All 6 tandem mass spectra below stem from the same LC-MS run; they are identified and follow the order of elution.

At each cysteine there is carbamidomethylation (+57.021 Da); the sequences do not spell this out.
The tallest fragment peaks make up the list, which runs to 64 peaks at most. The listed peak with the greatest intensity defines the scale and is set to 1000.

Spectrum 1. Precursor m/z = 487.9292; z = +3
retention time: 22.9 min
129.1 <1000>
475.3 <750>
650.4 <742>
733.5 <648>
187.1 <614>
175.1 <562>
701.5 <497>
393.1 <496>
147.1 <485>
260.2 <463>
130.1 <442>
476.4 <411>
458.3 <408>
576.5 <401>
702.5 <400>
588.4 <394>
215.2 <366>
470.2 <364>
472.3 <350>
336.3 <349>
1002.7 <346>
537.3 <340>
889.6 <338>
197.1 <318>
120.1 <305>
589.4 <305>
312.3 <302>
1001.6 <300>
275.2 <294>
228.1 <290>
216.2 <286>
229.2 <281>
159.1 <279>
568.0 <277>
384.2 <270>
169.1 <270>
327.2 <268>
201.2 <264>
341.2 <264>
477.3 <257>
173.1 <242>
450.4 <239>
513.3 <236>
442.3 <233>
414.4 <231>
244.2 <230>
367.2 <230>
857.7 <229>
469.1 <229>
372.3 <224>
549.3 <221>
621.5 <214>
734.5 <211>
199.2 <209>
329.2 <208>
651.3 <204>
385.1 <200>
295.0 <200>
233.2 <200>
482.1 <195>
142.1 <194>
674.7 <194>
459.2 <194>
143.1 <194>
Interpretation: ITLNMGVGGAASDKK
Confidence in the match: high
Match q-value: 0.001
Protein match: Large ribosomal subunit protein uL5 (rplE, P57579)
Neutral mass: 1460.766 Da
Matched peaks: 129.1 is y_1-H2O, 733.5 is y_8, 187.1 is a_2, 147.1 is y_1, 215.2 is b_2, 889.6 is y_10, 275.2 is y_2, 568.0 is y_12^2+, 341.2 is y_11^3+, 450.4 is y_14^3+, 442.3 is b_4, 367.2 is y_8^2+, 372.3 is y_3-H2O, 734.5 is y_8 isotope, 482.1 is precursor-H2O^3+

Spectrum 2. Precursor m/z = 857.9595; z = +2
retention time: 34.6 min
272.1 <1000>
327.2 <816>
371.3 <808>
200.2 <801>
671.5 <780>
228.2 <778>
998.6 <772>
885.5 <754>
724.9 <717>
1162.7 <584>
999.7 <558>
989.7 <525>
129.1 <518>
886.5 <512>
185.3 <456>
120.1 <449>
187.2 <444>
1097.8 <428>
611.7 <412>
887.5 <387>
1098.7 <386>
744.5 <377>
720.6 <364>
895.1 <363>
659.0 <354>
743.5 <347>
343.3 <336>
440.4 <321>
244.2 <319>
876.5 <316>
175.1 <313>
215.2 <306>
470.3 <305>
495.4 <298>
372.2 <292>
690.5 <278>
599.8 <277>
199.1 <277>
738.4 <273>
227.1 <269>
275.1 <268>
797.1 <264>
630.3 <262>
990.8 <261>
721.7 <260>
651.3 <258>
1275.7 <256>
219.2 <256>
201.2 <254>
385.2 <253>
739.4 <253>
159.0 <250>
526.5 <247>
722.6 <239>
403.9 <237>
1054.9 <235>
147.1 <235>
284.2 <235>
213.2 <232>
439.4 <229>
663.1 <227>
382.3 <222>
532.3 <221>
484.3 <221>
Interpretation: NIVILGTQWGDEGKGK
Confidence in the match: fairly high
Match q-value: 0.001
Protein match: Adenylosuccinate synthetase (purA, P57629)
Neutral mass: 1713.904 Da
Matched peaks: 327.2 is b_3, 371.3 is y_4-H2O, 200.2 is a_2, 228.2 is b_2, 1162.7 is y_11, 129.1 is y_1-H2O, 744.5 is y_14^2+, 440.4 is b_4, 876.5 is y_8, 372.2 is y_4-H2O isotope, 690.5 is y_7, 1275.7 is y_12, 159.0 is W immonium, 147.1 is y_1

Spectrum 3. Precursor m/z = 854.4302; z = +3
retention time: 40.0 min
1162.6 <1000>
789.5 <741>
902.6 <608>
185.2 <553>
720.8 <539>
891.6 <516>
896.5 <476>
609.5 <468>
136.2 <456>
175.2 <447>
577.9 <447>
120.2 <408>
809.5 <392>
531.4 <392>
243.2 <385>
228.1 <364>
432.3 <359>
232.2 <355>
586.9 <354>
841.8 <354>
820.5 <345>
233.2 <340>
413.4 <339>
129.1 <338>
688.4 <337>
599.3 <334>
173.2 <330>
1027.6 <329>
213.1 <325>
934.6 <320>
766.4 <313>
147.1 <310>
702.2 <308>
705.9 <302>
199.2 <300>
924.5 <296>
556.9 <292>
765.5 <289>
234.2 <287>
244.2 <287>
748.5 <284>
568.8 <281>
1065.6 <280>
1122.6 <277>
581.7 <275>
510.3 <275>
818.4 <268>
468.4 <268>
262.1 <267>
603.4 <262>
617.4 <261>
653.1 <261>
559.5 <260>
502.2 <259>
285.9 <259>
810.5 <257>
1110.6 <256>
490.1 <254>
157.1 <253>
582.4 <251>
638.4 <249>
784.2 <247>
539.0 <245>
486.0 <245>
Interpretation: IELSSAQQTDVNLPYITADSNGPK
Confidence in the match: fairly high
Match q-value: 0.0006
Protein match: Chaperone protein DnaK (dnaK, O32464)
Neutral mass: 2560.269 Da
Matched peaks: 1162.6 is y_11, 789.5 is y_8, 902.6 is y_9, 136.2 is Y immonium, 243.2 is b_2, 688.4 is y_7, 147.1 is y_1, 244.2 is y_2, 1065.6 is y_10, 617.4 is y_6, 502.2 is y_5, 638.4 is y_12^2+

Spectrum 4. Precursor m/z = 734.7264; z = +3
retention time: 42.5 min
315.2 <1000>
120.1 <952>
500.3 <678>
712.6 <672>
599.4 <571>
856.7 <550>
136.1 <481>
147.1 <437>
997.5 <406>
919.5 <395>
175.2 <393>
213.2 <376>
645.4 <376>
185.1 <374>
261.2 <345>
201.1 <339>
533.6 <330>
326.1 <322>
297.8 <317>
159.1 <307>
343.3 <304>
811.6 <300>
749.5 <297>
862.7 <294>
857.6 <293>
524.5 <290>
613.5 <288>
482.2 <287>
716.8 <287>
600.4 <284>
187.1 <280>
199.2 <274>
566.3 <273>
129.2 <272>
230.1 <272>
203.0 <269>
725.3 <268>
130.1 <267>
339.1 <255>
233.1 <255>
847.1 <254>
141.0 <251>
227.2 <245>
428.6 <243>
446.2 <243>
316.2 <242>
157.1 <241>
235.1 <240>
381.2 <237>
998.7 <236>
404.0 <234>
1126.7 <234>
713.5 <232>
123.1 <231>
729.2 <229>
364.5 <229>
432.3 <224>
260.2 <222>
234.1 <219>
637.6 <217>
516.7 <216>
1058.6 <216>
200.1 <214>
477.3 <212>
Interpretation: TTPSIIAYTQEGEVLVGQPAK
Confidence in the match: high
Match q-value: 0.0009
Protein match: Chaperone protein DnaK (dnaK, O32464)
Neutral mass: 2201.157 Da
Matched peaks: 315.2 is y_3, 500.3 is y_5 or b_5, 712.6 is y_7, 599.4 is y_6, 136.1 is Y immonium, 147.1 is y_1, 997.5 is y_10, 175.2 is a_2, 185.1 is b_2-H2O, 201.1 is y_2-NH3, 811.6 is y_8, 613.5 is b_6, 482.2 is b_5-H2O or y_5-H2O, 600.4 is y_6 isotope, 129.2 is y_1-H2O, 203.0 is b_2, 998.7 is y_10 isotope, 1126.7 is y_11, 713.5 is y_7 isotope, 1058.6 is b_10-H2O

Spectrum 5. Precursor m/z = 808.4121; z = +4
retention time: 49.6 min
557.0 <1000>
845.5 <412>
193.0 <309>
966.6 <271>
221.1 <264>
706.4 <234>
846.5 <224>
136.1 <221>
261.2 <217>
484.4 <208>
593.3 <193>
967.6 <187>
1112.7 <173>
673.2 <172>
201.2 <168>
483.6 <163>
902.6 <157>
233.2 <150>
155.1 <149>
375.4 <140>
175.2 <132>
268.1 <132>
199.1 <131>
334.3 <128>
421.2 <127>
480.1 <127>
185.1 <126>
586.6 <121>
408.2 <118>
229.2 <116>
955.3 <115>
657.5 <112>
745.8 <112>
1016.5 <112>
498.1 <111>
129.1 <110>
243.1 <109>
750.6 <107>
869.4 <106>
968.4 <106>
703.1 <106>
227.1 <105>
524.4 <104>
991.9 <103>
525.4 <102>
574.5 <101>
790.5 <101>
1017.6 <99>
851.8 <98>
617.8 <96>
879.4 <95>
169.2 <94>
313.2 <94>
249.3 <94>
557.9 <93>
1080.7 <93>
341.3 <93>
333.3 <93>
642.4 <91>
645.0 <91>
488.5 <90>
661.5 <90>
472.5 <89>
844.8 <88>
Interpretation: GYLSPYFINKPETGIVELENPYILM(ox)ADK
Confidence in the match: fairly high
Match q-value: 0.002
Protein match: Chaperonin GroEL (groEL, P25750)
Neutral mass: 3229.619 Da
Matched peaks: 193.0 is a_2, 966.6 is y_8 or y_25^3+, 221.1 is b_2, 706.4 is y_6, 136.1 is Y immonium, 593.3 is y_5, 334.3 is b_3, 421.2 is b_4, 480.1 is y_4, 955.3 is b_17^2+, 129.1 is y_1-H2O, 869.4 is y_7, 1080.7 is y_9, 333.3 is y_3

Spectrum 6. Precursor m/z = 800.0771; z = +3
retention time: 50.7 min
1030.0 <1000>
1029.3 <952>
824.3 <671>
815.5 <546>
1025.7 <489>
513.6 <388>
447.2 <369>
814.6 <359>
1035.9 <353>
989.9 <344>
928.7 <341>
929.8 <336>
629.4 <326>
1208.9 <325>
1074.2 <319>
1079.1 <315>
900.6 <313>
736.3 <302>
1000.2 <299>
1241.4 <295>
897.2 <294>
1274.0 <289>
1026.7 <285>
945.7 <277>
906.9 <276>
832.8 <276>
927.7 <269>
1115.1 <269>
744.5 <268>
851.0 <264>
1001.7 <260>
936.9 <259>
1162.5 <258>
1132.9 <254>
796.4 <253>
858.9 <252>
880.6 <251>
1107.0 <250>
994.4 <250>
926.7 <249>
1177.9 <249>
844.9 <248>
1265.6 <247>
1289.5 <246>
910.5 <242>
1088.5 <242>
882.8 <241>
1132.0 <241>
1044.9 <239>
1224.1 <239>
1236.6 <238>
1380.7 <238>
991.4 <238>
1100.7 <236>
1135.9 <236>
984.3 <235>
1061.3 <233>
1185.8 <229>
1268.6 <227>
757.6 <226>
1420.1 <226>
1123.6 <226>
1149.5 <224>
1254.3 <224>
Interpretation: SGADALEIGIPFSDPLADGPTVQK
Confidence in the match: fairly high
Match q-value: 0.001
Protein match: Tryptophan synthase alpha chain (trpA, P57365)
Neutral mass: 2397.209 Da
Matched peaks: 815.5 is y_8, 1025.7 is y_10, 513.6 is y_10^2+, 814.6 is b_9, 928.7 is y_9, 629.4 is y_6, 736.3 is y_14^2+ or b_15^2+, 1026.7 is y_10 isotope, 927.7 is b_10, 744.5 is y_7, 757.6 is b_8

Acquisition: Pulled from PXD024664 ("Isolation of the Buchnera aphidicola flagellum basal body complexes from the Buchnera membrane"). Sample species: Buchnera aphidicola str. APS (Acyrthosiphon pisum). The proteins had been digested by trypsin. Note that the instrument was Orbitrap Fusion. Fragments were measured at unit resolution, so match them within 0.5 m/z.